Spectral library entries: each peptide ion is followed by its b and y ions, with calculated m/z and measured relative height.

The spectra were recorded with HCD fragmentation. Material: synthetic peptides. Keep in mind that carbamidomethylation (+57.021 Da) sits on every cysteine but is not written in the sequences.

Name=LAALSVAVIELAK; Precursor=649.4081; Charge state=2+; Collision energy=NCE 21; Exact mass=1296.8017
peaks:
147.113 -> 8 <y1>, 185.128 -> 47 <b2>
218.150 -> 9 <y2>, 256.166 -> 61 <b3>
331.234 -> 5 <y3>, 369.250 -> 39 <b4>
456.282 -> 19 <b5>, 460.277 -> 14 <y4>
555.350 -> 25 <b6>, 557.348 -> 9 <y11^2+>
573.361 -> 18 <y5>, 626.387 -> 13 <b7>
672.429 -> 27 <y6>, 725.456 -> 9 <b8>
743.466 -> 100 <y7>, 838.540 -> 7 <b9>
842.535 -> 34 <y8>, 929.567 -> 96 <y9>
967.582 -> 7 <b10>, 1042.651 -> 24 <y10>
1113.688 -> 34 <y11>

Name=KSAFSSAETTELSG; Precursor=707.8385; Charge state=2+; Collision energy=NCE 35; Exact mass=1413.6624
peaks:
163.071 -> 100 <y2>, 216.134 -> 6 <b2>
276.155 -> 22 <y3>, 287.171 -> 7 <b3>
404.695 -> 13 <b8^2+>, 434.240 -> 19 <b4>
455.219 -> 11 <b9^2+>, 521.272 -> 20 <b5>
608.304 -> 18 <b6>, 679.341 -> 38 <b7>
808.384 -> 49 <b8>, 909.431 -> 32 <b9>
1010.479 -> 27 <b10>, 1139.521 -> 66 <b11>

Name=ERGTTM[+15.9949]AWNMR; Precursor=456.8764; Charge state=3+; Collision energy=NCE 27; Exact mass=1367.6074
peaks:
175.119 -> 25 <y1>, 303.644 -> 9 <y4^2+>
306.159 -> 25 <y2>, 339.163 -> 4 <y5^2+>
343.172 -> 3 <b3>, 346.655 -> 7 <b6^2+>
420.202 -> 90 <y3>, 444.220 -> 8 <b4>
475.213 -> 4 <b8^2+>, 545.268 -> 72 <b5>
606.282 -> 100 <y4>, 620.290 -> 4 <y10^2+>
677.319 -> 99 <y5>, 692.303 -> 24 <b6>
763.340 -> 34 <b7>, 824.354 -> 4 <y6>

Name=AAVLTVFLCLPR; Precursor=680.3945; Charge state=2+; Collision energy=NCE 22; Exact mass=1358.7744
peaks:
143.081 -> 1 <b2>, 175.119 -> 3 <y1>
242.150 -> 35 <b3>, 272.172 -> 33 <y2>
355.234 -> 22 <b4>, 385.256 -> 19 <y3>
456.282 -> 24 <b5>, 545.286 -> 44 <y4>
555.350 -> 16 <b6>, 559.823 -> 10 <y9^2+>
609.357 -> 3 <y10^2+>, 658.370 -> 33 <y5>
702.419 -> 10 <b7>, 805.439 -> 100 <y6>
815.503 -> 8 <b8>, 904.507 -> 45 <y7>
975.533 -> 6 <b9>, 1005.555 -> 61 <y8>
1088.617 -> 5 <b10>, 1118.639 -> 21 <y9>